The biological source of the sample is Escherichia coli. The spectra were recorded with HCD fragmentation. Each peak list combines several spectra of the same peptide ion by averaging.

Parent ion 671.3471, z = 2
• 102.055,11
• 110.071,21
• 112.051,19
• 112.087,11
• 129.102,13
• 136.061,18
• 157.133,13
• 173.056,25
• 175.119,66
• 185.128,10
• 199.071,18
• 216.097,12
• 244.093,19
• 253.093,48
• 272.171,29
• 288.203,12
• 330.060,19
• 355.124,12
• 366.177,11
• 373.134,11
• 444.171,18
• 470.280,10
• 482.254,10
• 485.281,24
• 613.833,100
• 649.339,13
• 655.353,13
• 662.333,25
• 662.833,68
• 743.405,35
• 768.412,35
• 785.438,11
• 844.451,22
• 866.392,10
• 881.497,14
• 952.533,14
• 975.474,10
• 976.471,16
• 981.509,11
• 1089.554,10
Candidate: N[Deamidated]GAEAITQQRPR (99%)
PTMs: deamidation on N1
Peak annotations:
• 102.055,11 <E immonium>
• 110.071,21 <?>
• 112.051,19 <?>
• 112.087,11 <R-17 immonium>
• 129.102,13 <?>
• 136.061,18 <?>
• 157.133,13 <int AI-28>
• 173.056,25 <b2>
• 175.119,66 <y1>
• 185.128,10 <int AI>
• 199.071,18 <?>
• 216.097,12 <a3>
• 244.093,19 <b3>
• 253.093,48 <?>
• 272.171,29 <y2>
• 288.203,12 <?>
• 330.060,19 <?>
• 355.124,12 <b4-18>
• 366.177,11 <?>
• 373.134,11 <b4>
• 444.171,18 <b5>
• 470.280,10 <?>
• 482.254,10 <?>
• 485.281,24 <y8(2+)>
• 613.833,100 <y11(2+)>
• 649.339,13 <?>
• 655.353,13 <?>
• 662.333,25 <?>
• 662.833,68 <p-17(2+)>
• 743.405,35 <?>
• 768.412,35 <y6-17>
• 785.438,11 <y6>
• 844.451,22 <?>
• 866.392,10 <?>
• 881.497,14 <y7-17>
• 952.533,14 <y8-17>
• 975.474,10 <?>
• 976.471,16 <?>
• 981.509,11 <?>
• 1089.554,10 <?>